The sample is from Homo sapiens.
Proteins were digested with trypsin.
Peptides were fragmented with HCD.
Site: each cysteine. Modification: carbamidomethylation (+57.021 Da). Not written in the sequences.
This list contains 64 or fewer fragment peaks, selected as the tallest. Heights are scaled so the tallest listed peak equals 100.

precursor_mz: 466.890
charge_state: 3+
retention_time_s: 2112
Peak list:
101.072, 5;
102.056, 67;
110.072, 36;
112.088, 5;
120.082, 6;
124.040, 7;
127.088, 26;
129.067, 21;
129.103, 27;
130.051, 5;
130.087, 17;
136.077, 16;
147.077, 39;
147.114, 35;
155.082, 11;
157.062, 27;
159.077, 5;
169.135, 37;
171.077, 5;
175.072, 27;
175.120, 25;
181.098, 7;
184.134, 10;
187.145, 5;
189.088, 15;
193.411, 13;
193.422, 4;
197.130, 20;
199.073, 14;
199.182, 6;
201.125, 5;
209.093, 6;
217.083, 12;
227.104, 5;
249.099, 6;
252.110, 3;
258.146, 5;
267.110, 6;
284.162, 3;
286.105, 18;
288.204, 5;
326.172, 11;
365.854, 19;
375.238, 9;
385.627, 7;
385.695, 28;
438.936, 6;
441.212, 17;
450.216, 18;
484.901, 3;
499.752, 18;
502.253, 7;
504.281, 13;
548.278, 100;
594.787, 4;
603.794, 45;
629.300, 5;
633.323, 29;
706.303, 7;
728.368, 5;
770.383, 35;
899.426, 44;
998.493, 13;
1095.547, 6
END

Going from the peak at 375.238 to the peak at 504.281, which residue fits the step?
Gap 129.043: glutamate (E), residue mass 129.043.

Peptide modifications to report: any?
Yes. To be listed: deamidation on Q6.

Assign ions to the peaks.
| m/z | ion |
|---|---|
| 175.120 | y1 |
| 288.204 | y2 |
| 375.238 | y3 |
| 504.281 | y4 |
| 633.323 | y5 |
| 770.383 | y6 |
| 385.695 | y6 2+ |
| 899.426 | y7 |
| 450.216 | y7 2+ |
| 998.493 | y8 |
| 499.752 | y8 2+ |
| 1095.547 | y9 |
| 548.278 | y9 2+ |
| 365.854 | y9 3+ |
| 175.072 | b2 |
| 441.212 | y7-H2O 2+ |
| 603.794 | y10-H2O 2+ |
| 157.062 | b2-H2O |
| 286.105 | b3-H2O |
| 147.077 | a2 |
| 169.135 | internal PV-CO |
| 189.088 | internal SE-CO |
| 197.130 | internal PV |
| 199.073 | internal SE-H2O |
| 201.125 | internal SI |
| 209.093 | internal EP-H2O |
| 217.083 | internal SE |
| 227.104 | internal EP |
| 267.110 | internal Q[+0.9840]H |
| 326.172 | internal EPV |
| 102.056 | imm. E |
| 110.072 | imm. H |
| 112.088 | imm. R-NH3 |

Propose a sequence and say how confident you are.
SSEPVQ[+0.9840]HEESIR - 99%